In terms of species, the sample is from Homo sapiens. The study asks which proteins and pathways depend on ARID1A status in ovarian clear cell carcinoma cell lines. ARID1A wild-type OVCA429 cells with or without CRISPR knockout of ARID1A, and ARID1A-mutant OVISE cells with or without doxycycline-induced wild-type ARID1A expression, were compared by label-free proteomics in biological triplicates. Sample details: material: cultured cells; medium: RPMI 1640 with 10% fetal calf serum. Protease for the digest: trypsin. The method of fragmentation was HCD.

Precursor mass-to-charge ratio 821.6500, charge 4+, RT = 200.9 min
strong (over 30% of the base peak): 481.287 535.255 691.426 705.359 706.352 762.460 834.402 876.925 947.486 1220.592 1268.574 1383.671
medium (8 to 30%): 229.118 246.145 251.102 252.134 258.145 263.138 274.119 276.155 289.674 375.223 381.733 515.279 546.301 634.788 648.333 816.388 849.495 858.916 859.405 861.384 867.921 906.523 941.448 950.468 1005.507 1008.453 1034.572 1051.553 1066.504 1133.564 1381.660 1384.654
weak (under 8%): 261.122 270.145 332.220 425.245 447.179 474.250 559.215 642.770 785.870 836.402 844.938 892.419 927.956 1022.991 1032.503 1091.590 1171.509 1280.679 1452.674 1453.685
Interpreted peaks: y2 = 276.155 | y3 = 375.223 | y4 = 535.255 | y5 = 648.333 | y6 = 705.359 | y7 = 834.402 | y8 = 947.486 | y8(2+) = 474.250 | y9 = 1133.564 | y10 = 1220.592 | y11 = 1383.671 | y13(2+) = 816.388 | b4 = 481.287 | b5(2+) = 289.674 | b6 = 691.426 | b7 = 762.460 | b7(2+) = 381.733 | b8 = 849.495 | b8(2+) = 425.245 | b9 = 906.523 | b10 = 1034.572 | b11 = 1091.590 | b11(2+) = 546.301 | b17(2+) = 876.925 | b18(2+) = 950.468 | y2-H2O = 258.145 | b17-H2O(2+) = 867.921 | b18-H2O(2+) = 941.448 | b19-H2O(2+) = 1022.991 | b20-H2O(2+) = 1066.504 | internal VE = 229.118 | internal YS = 251.102 | internal SW = 274.119
Likeliest peptide: RPLNPLASGQGTSEENTFYSWLEGLC(cam)VEK picked at isotope +1
Estimated probability: 0.90
Modifications: carbamidomethylation on C26 | Cleavages seen: 20 of 28 | Protein: ERO1-like protein alpha (ERO1A, Q96HE7) | Organism: Homo sapiens | Observed mass: 3282.571 Da (M+1 peak) | Residues whose order the peaks leave open: R1-N4, T12-N16, E28-K29